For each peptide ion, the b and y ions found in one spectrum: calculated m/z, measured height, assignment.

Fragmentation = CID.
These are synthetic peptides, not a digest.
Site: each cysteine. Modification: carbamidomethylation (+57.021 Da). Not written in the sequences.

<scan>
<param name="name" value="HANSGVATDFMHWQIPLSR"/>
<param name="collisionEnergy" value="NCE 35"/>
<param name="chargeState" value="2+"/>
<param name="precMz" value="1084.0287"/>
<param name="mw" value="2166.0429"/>
<mz>323.1462 410.1783 467.1997 472.2878 566.2681 585.3719 637.3052 657.8424 713.4304 715.3559 727.8171 738.3529 791.8464 801.3983 848.3884 853.3799 879.4432 896.9149 899.5098 922.9592 953.4568 979.9807 996.9729 1000.4483 1015.4993 1036.5687 1131.4888 1167.6091 1268.5477 1314.6776 1429.7045 1454.6270 1530.7522 1582.6855 1601.7893 1695.7697 1700.8577 1757.8792 1844.9113 1905.9065 1958.9541 1992.9385</mz>
<y>2 2 2 88 23 33 11 1 29 2 2 9 1 9 4 64 7 3 74 10 4 100 3 16 40 58 29 21 41 98 20 28 38 33 55 88 6 12 23 4 10 5</y>
<assignment>"b_3" "b_4" "b_5" "y_4" "b_6" "y_5" "b_7" "y_10++" "y_6" "y_11++" "b_13++" "b_8" "b_14++" "y_13++" "b_15++" "b_9" "y_15++" "b_16++" "y_7" "y_16++" "b_17++" "y_17++" "b_18++" "b_10" "y_18++" "y_8" "b_11" "y_9" "b_12" "y_10" "y_11" "b_13" "y_12" "b_14" "y_13" "b_15" "y_14" "y_15" "y_16" "b_17" "y_17" "b_18"</assignment>
</scan>

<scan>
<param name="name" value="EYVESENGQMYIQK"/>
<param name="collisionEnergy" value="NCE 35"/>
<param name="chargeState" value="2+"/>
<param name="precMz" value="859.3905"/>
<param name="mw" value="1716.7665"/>
<mz>275.1714 293.1132 388.2554 392.1816 491.2448 521.2242 551.3188 555.7661 599.2820 608.2562 663.8033 682.3593 713.3376 737.2988 794.8692 810.4178 851.3417 867.4393 908.3632 981.4822 1036.4218 1110.5248 1167.4623 1197.5569 1326.5995 1330.5256 1425.6678 1443.6096 1571.6682</mz>
<y>20 10 57 11 4 16 100 2 7 9 23 53 71 17 3 19 19 44 5 72 19 32 37 96 50 47 28 41 22</y>
<assignment>"y_2" "b_2" "y_3" "b_3" "y_8++" "b_4" "y_4" "y_9++" "y_10++" "b_5" "y_11++" "y_5" "y_12++" "b_6" "y_13++" "y_6" "b_7" "y_7" "b_8" "y_8" "b_9" "y_9" "b_10" "y_10" "y_11" "b_11" "y_12" "b_12" "b_13"</assignment>
</scan>

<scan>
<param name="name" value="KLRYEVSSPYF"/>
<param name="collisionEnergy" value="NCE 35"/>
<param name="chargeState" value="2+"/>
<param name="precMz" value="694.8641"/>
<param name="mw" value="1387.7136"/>
<mz>329.1496 398.2874 426.2024 482.2665 513.2344 530.7929 561.3508 600.2664 612.3246 630.8166 690.3933 789.4617 876.4938 963.5258 991.4407 1147.5419 1223.6418 1260.6259</mz>
<y>9 3 44 4 14 18 4 3 100 5 1 30 14 55 2 3 3 5</y>
<assignment>"y_2" "b_3" "y_3" "b_8++" "y_4" "b_9++" "b_4" "y_5" "b_10++" "y_10++" "b_5" "b_6" "b_7" "b_8" "y_8" "y_9" "b_10" "y_10"</assignment>
</scan>

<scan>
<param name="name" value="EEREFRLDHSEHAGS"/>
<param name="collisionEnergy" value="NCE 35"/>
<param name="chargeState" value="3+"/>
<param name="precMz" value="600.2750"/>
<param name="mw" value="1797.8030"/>
<mz>371.1674 415.1936 424.2065 476.7096 480.7485 500.2100 538.2620 544.2361 554.7601 587.2420 606.7914 628.2944 650.3074 692.8157 714.8287 724.3009 783.3582 818.8768 839.3278 847.4057 1075.5167</mz>
<y>7 3 4 4 3 3 100 27 4 3 4 18 7 3 67 42 94 9 1 3 3</y>
<assignment>"y_4" "b_3" "b_6++" "y_9++" "b_7++" "y_5" "b_8++" "b_4" "y_10++" "y_6" "b_9++" "y_11++" "b_10++" "y_12++" "b_11++" "y_7" "b_12++" "b_13++" "y_8" "b_6" "b_8"</assignment>
</scan>

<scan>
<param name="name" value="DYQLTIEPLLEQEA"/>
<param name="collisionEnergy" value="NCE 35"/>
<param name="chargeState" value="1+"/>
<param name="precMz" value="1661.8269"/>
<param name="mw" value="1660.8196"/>
<mz>589.2828 621.2878 734.3719 799.4196 863.4146 928.4622 960.4673 1041.5463 1073.5514 1142.5940 1186.6354 1255.6780 1315.6780 1383.7366 1443.7366 1546.7999 1572.7792</mz>
<y>2 1 3 100 13 63 2 7 15 13 37 9 37 8 26 3 77</y>
<assignment>"y_5" "b_5" "b_6" "y_7" "b_7" "y_8" "b_8" "y_9" "b_9" "y_10" "b_10" "y_11" "b_11" "y_12" "b_12" "y_13" "b_13"</assignment>
</scan>

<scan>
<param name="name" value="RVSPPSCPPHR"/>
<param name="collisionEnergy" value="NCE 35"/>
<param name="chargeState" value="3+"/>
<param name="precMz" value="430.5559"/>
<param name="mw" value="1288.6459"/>
<mz>175.1190 205.1190 220.6344 253.6453 256.1768 269.1608 312.1779 333.6606 343.2088 392.6922 409.2306 440.2616 441.2185 474.2294 506.2834 558.2744 624.3464 666.3140 753.3461 784.3770</mz>
<y>4 1 5 47 4 19 43 11 12 7 24 7 4 3 100 4 16 8 4 17</y>
<assignment>"y_1" "y_3++" "b_4++" "y_4++" "b_2" "b_5++" "y_2" "y_5++" "b_3" "b_7++" "y_3" "b_4" "b_8++" "y_8++" "y_4" "b_10++" "b_6" "y_5" "y_6" "b_7"</assignment>
</scan>

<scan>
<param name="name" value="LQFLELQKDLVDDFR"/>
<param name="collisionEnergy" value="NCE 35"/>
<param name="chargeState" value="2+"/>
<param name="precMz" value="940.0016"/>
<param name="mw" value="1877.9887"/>
<mz>322.1874 389.2183 437.2143 440.2140 500.7949 502.3024 504.2614 552.2413 558.3084 568.2908 631.3450 651.3097 664.3846 689.3541 721.8981 744.4291 745.8961 764.3937 779.4116 819.4303 872.4876 879.4207 883.4596 1000.5826 1007.5156 1115.6095 1135.5742 1228.6936 1248.6583 1327.7620 1377.7009 1442.7889 1490.7849 1557.8159 1637.8534 1704.8843</mz>
<y>80 18 36 7 16 9 3 35 62 7 17 26 3 21 6 12 8 79 7 15 35 67 22 25 47 55 2 21 100 21 27 31 2 61 20 8</y>
<assignment>"y_2" "b_3" "y_3" "y_7++" "b_8++" "b_4" "y_8++" "y_4" "b_9++" "y_9++" "b_5" "y_5" "b_11++" "y_11++" "b_12++" "b_6" "y_12++" "y_6" "b_13++" "y_13++" "b_7" "y_7" "y_14++" "b_8" "y_8" "b_9" "y_9" "b_10" "y_10" "b_11" "y_11" "b_12" "y_12" "b_13" "y_13" "b_14"</assignment>
</scan>

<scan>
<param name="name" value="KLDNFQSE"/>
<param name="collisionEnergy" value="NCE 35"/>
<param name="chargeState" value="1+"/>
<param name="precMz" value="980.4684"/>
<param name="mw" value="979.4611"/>
<mz>357.2133 363.1510 471.2562 510.2195 618.3246 624.2624 739.2893 746.3832 833.4152 852.3734</mz>
<y>16 6 13 4 45 13 3 65 100 16</y>
<assignment>"b_3" "y_3" "b_4" "y_4" "b_5" "y_5" "y_6" "b_6" "b_7" "y_7"</assignment>
</scan>

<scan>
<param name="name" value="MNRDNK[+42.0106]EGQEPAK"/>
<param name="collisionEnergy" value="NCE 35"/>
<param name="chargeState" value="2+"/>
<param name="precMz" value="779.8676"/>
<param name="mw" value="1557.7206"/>
<mz>315.2027 402.1918 444.2453 465.7085 494.2193 517.2188 521.7618 558.2485 572.3038 622.7698 629.3253 631.2617 657.3259 671.2962 706.8148 714.3473 758.3679 801.3672 928.4734 930.4098 987.4313 1042.5164 1115.4899 1157.5433 1244.5325 1412.6223</mz>
<y>36 3 3 2 2 17 1 2 2 4 28 4 5 4 4 3 9 8 4 37 7 14 29 4 100 9</y>
<assignment>"y_3" "b_3" "y_4" "b_7++" "b_8++" "b_4" "y_9++" "b_9++" "y_5" "b_10++" "y_6" "b_5" "y_11++" "b_11++" "b_12++" "y_12++" "y_7" "b_6" "y_8" "b_7" "b_8" "y_9" "b_9" "y_10" "b_10" "b_12"</assignment>
</scan>

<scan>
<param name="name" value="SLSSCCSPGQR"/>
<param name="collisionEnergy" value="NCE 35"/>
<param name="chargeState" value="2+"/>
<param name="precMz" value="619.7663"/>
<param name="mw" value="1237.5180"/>
<mz>201.1234 272.6455 288.1554 303.1775 360.1990 375.1874 432.6762 457.2518 476.1922 519.7082 535.2181 544.2838 576.2502 695.2487 704.3145 782.2808 864.3451 936.3550 951.3771 1038.4092 1064.4136</mz>
<y>5 3 5 2 3 2 7 55 7 100 4 19 6 5 27 13 23 2 14 22 6</y>
<assignment>"b_2" "y_5++" "b_3" "y_2" "y_3" "b_4" "y_7++" "y_4" "y_8++" "y_9++" "b_5" "y_5" "y_10++" "b_6" "y_6" "b_7" "y_7" "b_9" "y_8" "y_9" "b_10"</assignment>
</scan>

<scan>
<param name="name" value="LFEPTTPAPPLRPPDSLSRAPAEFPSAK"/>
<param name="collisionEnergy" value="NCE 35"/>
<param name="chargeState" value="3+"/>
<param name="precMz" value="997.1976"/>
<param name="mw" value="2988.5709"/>
<mz>402.2347 549.3031 660.8691 680.8646 689.3505 757.9219 835.4308 846.4356 857.4404 858.9514 913.4814 915.4935 917.4727 954.4931 970.0234 1018.5498 1051.5459 1067.0762 1072.5786 1073.5739 1102.5947 1121.1050 1151.1211 1156.6235 1160.6058 1164.6299 1201.6450 1221.1448 1252.1688 1273.6899 1294.6790 1300.6952 1320.7311 1343.2054 1360.7219 1365.2164 1386.7214 1422.2400 1629.8635</mz>
<y>3 5 1 25 3 2 4 4 2 1 2 3 2 2 5 3 2 21 2 1 4 2 100 2 2 3 12 23 6 1 13 46 2 2 4 4 4 5 6</y>
<assignment>"y_4" "y_5" "b_12++" "y_13++" "b_6" "b_14++" "y_16++" "y_8" "b_8" "b_16++" "y_17++" "b_17++" "y_9" "b_9" "y_18++" "y_19++" "b_10" "y_20++" "b_20++" "y_10" "y_21++" "b_21++" "y_22++" "b_22++" "y_11" "b_11" "y_23++" "b_23++" "y_24++" "y_12" "b_24++" "y_25++" "b_12" "b_25++" "y_13" "y_26++" "b_26++" "b_27++" "b_15"</assignment>
</scan>

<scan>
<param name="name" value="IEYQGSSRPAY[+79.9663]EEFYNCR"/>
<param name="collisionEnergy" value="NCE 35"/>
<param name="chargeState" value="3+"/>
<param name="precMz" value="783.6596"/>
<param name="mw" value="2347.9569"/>
<mz>243.1339 335.1496 380.1658 406.1973 449.1925 461.2249 534.2559 545.2698 591.2773 612.2559 666.2418 666.7847 678.3093 714.7681 731.3060 759.3243 765.3414 792.8187 795.8272 836.3347 869.3615 879.8507 888.3669 908.3615 921.4424 950.8931 972.3907 1007.9146 1017.4095 1018.4952 1053.9224 1087.9299 1089.5323 1118.4437 1260.4391 1428.5291</mz>
<y>11 2 1 7 12 1 4 2 2 24 1 4 2 23 11 22 3 3 6 14 16 17 8 100 16 7 5 2 4 3 49 2 2 8 2 2</y>
<assignment>"b_2" "y_2" "y_5++" "b_3" "y_3" "b_8++" "b_4" "b_10++" "b_5" "y_4" "y_9++" "b_11++" "b_6" "y_10++" "b_12++" "y_5" "b_7" "y_11++" "b_13++" "y_12++" "b_14++" "y_13++" "y_6" "y_14++" "b_8" "b_15++" "y_15++" "b_16++" "y_7" "b_9" "y_16++" "b_17++" "b_10" "y_17++" "y_8" "y_10"</assignment>
</scan>

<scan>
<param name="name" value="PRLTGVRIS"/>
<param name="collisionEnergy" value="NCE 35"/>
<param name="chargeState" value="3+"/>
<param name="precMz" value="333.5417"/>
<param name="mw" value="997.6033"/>
<mz>106.0499 184.1263 219.1339 234.6501 237.6554 254.1611 263.1608 266.1661 312.6950 316.6899 367.2452 373.2320 375.2350 390.7456 447.2876 451.2825 468.2929 474.3035 525.3143 531.3250 632.3726</mz>
<y>11 4 6 48 9 39 10 12 22 14 13 5 86 78 61 13 16 30 25 100 7</y>
<assignment>"y_1" "b_3++" "y_2" "b_4++" "y_4++" "b_2" "b_5++" "y_5++" "b_6++" "y_6++" "b_3" "y_7++" "y_3" "b_7++" "b_8++" "y_8++" "b_4" "y_4" "b_5" "y_5" "y_6"</assignment>
</scan>

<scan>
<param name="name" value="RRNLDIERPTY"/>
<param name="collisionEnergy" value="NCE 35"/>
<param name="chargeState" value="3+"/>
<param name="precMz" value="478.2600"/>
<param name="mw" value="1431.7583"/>
<mz>157.1084 182.0812 214.1299 270.6719 328.1854 380.1816 384.7274 389.7083 449.2487 527.2993 536.2827 540.3365 638.8359 665.3253 778.4094 893.4363</mz>
<y>1 3 7 2 100 4 3 1 8 5 7 1 9 10 38 2</y>
<assignment>"b_2++" "y_1" "b_3++" "b_4++" "b_5++" "y_3" "b_6++" "y_6++" "b_7++" "b_8++" "y_4" "b_4" "y_10++" "y_5" "y_6" "y_7"</assignment>
</scan>